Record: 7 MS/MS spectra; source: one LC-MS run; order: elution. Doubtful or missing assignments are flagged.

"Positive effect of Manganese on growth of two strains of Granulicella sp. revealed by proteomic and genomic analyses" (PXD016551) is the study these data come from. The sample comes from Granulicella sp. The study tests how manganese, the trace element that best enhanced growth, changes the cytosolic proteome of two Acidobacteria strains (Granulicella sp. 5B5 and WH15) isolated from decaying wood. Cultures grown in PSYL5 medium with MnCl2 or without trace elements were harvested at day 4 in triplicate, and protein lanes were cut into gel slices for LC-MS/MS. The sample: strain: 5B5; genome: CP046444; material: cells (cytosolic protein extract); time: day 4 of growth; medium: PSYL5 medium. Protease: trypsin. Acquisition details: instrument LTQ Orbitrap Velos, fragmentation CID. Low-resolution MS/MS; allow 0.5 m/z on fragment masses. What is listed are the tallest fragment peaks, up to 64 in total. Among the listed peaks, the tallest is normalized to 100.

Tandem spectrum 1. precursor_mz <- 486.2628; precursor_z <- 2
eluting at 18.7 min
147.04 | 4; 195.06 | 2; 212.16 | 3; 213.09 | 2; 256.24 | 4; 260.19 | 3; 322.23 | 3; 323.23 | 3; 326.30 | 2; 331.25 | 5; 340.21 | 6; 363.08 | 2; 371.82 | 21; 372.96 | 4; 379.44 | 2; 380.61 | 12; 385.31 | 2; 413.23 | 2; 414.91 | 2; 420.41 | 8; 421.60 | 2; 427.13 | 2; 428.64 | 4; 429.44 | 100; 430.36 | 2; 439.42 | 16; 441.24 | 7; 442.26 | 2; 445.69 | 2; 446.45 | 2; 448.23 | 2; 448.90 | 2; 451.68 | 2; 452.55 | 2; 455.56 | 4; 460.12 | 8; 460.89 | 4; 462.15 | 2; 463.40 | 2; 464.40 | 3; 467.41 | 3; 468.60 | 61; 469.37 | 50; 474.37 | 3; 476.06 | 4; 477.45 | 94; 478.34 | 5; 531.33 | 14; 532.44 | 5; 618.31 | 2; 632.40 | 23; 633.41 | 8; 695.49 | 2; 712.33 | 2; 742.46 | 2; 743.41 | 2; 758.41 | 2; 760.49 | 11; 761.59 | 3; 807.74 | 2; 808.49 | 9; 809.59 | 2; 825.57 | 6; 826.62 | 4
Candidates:
  NPQTGE[+14.0157]AIK	0.85
Intensity explained: 61%
Explained peaks: 147.04 = y1 +K | 260.19 = y2 +I | 331.25 = y3 +A | 474.37 = y4 +E[+14.0157] | 531.33 = y5 +G | 632.40 = y6 +T | 760.49 = y7 +Q | 380.61 = y7++ | 429.44 = y8++ +P | 212.16 = b2 +NP | 340.21 = b3 +Q | 441.24 = b4 +T | 712.33 = b7 +GE[+14.0157]A | 825.57 = b8 +I | 371.82 = y7-H2O++ | 322.23 = b3-H2O | 323.23 = b3-NH3 | 808.49 = b8-NH3 | 477.45 = prec-H2O++ | 442.26 = b4 13C | 532.44 = y5 13C | 633.41 = y6 13C | 761.59 = y7 13C | 809.59 = b8-NH3 13C | 826.62 = b8 13C

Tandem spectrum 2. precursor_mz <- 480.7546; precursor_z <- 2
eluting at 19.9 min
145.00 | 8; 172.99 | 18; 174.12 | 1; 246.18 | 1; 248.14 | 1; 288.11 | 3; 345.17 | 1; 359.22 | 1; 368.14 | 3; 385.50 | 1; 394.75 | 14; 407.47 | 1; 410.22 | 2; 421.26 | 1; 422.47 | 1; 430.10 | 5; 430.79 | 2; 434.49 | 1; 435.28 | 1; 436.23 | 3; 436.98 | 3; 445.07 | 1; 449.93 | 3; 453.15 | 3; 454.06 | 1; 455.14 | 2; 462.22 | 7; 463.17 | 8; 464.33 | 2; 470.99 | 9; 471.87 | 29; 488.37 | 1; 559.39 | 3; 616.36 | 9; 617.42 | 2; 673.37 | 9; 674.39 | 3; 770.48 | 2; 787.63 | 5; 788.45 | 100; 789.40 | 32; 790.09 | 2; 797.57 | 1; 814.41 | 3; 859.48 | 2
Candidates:
  TAN[+0.9840]GGAEIVK	0.99
Intensity explained: 75%
Explained peaks: 559.39 = y5 | 616.36 = y6 +G | 673.37 = y7 +G | 788.45 = y8 +N[+0.9840] | 394.75 = y8++ | 172.99 = b2 +TA | 288.11 = b3 +N[+0.9840] | 814.41 = b9 | 145.00 = a2 | 471.87 = prec-H2O++ | 617.42 = y6 13C | 674.39 = y7 13C | 789.40 = y8 13C

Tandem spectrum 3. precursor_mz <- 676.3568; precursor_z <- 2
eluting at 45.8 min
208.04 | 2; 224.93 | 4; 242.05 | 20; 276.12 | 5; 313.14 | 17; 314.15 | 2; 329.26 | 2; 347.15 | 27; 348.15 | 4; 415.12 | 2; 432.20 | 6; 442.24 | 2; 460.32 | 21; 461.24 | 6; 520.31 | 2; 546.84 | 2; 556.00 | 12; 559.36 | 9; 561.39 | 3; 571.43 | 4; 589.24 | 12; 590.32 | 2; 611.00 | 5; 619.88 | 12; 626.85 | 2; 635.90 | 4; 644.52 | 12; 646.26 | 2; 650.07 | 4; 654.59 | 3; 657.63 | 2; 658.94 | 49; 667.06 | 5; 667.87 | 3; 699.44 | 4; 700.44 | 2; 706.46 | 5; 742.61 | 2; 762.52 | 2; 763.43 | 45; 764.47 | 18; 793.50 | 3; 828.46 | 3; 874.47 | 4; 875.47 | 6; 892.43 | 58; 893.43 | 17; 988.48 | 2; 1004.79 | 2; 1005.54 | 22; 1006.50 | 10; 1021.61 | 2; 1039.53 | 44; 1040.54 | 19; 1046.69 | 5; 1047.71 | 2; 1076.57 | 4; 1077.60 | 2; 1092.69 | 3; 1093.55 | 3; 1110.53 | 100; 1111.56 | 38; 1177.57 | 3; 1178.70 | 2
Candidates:
  LQAFEGM[+15.9949]VIASR[+14.0157]	0.80
Explained peaks: 276.12 = y2 +SR[+14.0157] | 347.15 = y3 +A | 559.36 = y5 +VI | 706.46 = y6 +M[+15.9949] | 763.43 = y7 +G | 892.43 = y8 +E | 1039.53 = y9 +F | 1110.53 = y10 +A | 556.00 = y10++ | 619.88 = y11++ +Q | 242.05 = b2 +LQ | 313.14 = b3 +A | 589.24 = b5 +FE | 646.26 = b6 +G | 793.50 = b7 +M[+15.9949] | 1005.54 = b9 +VI | 1076.57 = b10 +A | 329.26 = y3-H2O | 1021.61 = y9-H2O | 1092.69 = y10-H2O | 1093.55 = y10-NH3 | 571.43 = b5-H2O | 988.48 = b9-NH3 | 432.20 = a4 | 561.39 = a5 | 460.32 = y4 or b4 | 590.32 = b5 13C | 764.47 = y7 13C | 893.43 = y8 13C | 1006.50 = b9 13C | 1040.54 = y9 13C | 1077.60 = b10 13C | 1111.56 = y10 13C

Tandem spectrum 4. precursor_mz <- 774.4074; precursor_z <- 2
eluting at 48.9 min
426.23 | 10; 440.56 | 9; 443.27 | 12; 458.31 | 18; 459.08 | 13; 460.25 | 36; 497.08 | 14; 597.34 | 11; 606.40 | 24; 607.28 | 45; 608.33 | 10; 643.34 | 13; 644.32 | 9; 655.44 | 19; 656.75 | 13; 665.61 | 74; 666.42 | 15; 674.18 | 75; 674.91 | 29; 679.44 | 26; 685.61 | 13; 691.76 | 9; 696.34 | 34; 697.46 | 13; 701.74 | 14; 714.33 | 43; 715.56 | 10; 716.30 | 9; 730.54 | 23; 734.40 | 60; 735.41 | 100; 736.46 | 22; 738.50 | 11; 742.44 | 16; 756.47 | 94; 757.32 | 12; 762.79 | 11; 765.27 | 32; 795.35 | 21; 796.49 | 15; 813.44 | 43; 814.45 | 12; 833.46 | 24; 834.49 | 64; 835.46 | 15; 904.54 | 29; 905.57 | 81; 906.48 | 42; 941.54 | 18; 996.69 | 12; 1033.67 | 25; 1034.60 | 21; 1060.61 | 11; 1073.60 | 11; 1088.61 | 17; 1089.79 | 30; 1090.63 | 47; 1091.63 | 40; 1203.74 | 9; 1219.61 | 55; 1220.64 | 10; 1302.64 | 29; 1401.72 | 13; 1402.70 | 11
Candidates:
  SLQEGQAVQFN[+0.9840]VVK	0.95
Intensity explained: 55%
Explained peaks: 460.25 = y4 | 607.28 = y5 +F | 735.41 = y6 +Q | 834.49 = y7 +V | 905.57 = y8 +A | 1033.67 = y9 +Q | 1090.63 = y10 +G | 1219.61 = y11 +E | 458.31 = b4 | 643.34 = b6 +GQ | 714.33 = b7 +A | 813.44 = b8 +V | 941.54 = b9 +Q | 1088.61 = b10 +F | 1302.64 = b12 +N[+0.9840]V | 1401.72 = b13 +V | 443.27 = y4-NH3 | 1073.60 = y10-NH3 | 696.34 = b7-H2O | 795.35 = b8-H2O | 765.27 = prec-H2O++ | 608.33 = y5 13C | 697.46 = b7-H2O 13C | 736.46 = y6 13C | 814.45 = b8 13C | 835.46 = y7 13C | 906.48 = y8 13C | 1091.63 = y10 13C | 1220.64 = y11 13C | 1402.70 = b13 13C

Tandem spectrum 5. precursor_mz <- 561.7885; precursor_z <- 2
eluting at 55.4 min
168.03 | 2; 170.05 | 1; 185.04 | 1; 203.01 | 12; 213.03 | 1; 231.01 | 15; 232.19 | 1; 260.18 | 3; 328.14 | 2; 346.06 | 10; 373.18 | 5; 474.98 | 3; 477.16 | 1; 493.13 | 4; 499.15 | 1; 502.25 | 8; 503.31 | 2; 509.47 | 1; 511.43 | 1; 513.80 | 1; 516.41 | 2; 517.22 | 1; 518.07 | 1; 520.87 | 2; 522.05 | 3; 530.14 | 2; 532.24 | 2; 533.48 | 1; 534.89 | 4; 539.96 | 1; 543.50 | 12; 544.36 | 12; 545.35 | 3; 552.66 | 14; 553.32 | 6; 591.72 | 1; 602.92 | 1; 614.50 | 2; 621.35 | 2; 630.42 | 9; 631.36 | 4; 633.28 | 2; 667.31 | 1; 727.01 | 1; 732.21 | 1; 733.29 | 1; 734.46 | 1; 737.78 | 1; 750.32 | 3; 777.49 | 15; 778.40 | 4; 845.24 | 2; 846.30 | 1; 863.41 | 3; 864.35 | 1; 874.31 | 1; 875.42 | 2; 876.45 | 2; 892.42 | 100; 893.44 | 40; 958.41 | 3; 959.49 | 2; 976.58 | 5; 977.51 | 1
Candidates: none found

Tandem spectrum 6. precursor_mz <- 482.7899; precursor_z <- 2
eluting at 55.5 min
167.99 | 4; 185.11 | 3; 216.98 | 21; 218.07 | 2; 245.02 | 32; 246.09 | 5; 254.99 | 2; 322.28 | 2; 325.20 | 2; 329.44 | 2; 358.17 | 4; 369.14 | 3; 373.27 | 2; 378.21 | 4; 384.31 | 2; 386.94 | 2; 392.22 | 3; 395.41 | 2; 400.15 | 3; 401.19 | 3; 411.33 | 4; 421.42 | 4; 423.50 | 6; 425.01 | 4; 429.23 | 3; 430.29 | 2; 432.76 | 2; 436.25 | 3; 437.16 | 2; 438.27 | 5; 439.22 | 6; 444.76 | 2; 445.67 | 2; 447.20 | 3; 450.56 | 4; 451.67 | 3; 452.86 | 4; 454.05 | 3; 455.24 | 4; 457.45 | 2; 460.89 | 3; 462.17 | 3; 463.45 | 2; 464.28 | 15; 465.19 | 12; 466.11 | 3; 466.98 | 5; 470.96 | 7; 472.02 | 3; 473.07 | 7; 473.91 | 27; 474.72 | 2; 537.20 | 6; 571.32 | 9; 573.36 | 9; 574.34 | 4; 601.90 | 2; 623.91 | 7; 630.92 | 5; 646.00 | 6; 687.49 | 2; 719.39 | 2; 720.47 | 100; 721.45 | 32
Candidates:
  TE[+14.0157]FTVILK	0.85
Intensity explained: 51%
Explained peaks: 373.27 = y3 +ILK | 573.36 = y5 +TV | 720.47 = y6 +F | 245.02 = b2 +TE[+14.0157] | 392.22 = b3 +F | 216.98 = a2 | 473.91 = prec-H2O++ | 721.45 = y6 13C

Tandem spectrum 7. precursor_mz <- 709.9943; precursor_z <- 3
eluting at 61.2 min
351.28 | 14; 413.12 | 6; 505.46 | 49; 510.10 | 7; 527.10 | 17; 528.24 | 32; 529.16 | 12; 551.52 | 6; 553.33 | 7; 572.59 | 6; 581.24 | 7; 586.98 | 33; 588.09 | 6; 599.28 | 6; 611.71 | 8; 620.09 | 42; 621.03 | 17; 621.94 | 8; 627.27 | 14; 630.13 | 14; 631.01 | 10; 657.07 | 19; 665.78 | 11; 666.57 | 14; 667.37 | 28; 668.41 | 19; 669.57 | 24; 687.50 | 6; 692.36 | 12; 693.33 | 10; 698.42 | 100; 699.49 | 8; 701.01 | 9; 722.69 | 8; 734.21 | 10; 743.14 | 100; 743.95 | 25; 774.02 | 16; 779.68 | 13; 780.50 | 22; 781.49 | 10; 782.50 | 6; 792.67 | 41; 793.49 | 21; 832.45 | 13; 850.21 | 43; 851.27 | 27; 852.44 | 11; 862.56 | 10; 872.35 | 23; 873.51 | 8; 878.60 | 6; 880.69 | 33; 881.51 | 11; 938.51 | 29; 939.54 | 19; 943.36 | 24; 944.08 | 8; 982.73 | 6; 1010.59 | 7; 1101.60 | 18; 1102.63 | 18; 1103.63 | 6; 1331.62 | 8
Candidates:
  QN[+0.9840]GEDVFVHYSAINSN[+0.9840]GFK	0.90
  QN[+0.9840]GEDVFVHYSAIN[+0.9840]SNGFK	0.05
Intensity explained: 54%
Explained peaks under the best match: 351.28 = y3 +GFK | 553.33 = y5 +SN[+0.9840] | 667.37 = y6 +N | 780.50 = y7 +I | 938.51 = y9 +SA | 1101.60 = y10 +Y | 551.52 = y10++ | 620.09 = y11++ +H | 669.57 = y12++ +V | 743.14 = y13++ +F | 792.67 = y14++ +V | 850.21 = y15++ +D | 943.36 = y17++ +GE | 413.12 = b4-NH3 | 528.24 = b5-NH3 | 627.27 = b6-NH3 | 872.35 = b8-H2O | 505.46 = b9-H2O++ | 586.98 = b10-H2O++ | 1331.62 = b12-NH3 | 880.69 = b16-H2O++ | 529.16 = b5-NH3 13C | 781.49 = y7 13C | 939.54 = y9 13C